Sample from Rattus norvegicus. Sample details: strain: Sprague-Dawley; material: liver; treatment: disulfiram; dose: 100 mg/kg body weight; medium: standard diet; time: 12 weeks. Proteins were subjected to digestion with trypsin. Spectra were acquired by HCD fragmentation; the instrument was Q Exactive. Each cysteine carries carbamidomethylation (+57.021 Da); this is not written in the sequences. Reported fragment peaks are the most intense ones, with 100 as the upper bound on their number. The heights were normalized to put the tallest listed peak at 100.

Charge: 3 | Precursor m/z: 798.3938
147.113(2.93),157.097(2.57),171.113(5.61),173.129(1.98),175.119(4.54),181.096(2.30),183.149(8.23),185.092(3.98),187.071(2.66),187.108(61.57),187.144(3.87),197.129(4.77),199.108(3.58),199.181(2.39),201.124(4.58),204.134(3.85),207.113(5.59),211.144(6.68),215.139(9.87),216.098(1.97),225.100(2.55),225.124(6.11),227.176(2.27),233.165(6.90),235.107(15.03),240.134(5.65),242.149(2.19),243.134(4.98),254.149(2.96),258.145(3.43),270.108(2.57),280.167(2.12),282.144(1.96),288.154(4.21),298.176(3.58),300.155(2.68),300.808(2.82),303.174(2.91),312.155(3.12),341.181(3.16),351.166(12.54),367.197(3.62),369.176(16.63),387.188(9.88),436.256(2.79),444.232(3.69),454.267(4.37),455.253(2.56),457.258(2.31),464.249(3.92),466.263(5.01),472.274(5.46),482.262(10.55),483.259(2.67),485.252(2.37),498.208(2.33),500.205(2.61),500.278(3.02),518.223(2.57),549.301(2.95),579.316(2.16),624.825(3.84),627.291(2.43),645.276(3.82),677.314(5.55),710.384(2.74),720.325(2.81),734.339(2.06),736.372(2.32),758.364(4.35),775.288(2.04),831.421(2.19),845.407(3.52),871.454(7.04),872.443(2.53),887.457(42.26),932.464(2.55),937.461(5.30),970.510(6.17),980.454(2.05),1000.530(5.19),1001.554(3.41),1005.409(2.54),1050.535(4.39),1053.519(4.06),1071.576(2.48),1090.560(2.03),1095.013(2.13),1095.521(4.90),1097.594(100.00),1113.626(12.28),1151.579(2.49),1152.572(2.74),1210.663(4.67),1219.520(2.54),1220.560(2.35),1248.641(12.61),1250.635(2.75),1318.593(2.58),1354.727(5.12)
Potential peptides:
- FLSHCLLVTLACHHPGDFTPA 0.98
Calculated monoisotopic mass: 2392.1456 Da
Mass error: +5.8 ppm
Bonds covered: 10 of 20
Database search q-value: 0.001
Observed mass: 2392.160 Da
Peptide ends: one end was not made by the enzyme
Order not fixed by the main ion series: F1-H4, L10-H14, P15-F18
Annotated peaks: 187.11: y2 | 871.45: b7 | 233.17: a2 | 970.51: b8 | 243.13: b4^2+ | 1095.52: b19-H2O^2+ M+1 | 758.36: b6 | 288.15: y3 | 1053.52: b18^2+ | 645.28: b5 | 845.41: b14^2+ | 1152.57: b20^2+ | 1071.58: b9 | 485.25: b4 | 457.26: a4 | 1095.01: b19-H2O^2+